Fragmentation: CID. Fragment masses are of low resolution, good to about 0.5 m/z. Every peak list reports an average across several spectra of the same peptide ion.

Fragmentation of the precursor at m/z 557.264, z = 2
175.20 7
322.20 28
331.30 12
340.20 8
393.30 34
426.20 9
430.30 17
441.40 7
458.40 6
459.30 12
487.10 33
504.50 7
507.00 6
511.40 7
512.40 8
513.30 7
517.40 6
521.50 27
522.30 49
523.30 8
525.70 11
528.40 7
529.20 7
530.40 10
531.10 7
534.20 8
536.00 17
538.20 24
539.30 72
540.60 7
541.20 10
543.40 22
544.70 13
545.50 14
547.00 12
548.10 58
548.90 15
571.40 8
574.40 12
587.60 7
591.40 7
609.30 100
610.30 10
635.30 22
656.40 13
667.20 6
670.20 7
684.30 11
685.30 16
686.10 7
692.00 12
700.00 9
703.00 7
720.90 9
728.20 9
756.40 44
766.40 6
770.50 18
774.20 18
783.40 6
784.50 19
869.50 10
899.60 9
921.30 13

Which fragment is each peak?
mz,ion
175.20,y1 +R
322.20,y2 +F
393.30,y3 +A
522.30,y4 +E
609.30,y5 +S
756.40,y6 +F
869.50,y7 +L
591.40,y5-H2O
340.20,b3-H2O
548.10,p-H2O^2
523.30,y4 M+1
610.30,y5 M+1

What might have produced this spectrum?
EDLFSEAFR
Posterior probability: 0.99

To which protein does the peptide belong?
MAP kinase kinase kinase win1 (win1, O74304), residues 86 to 94.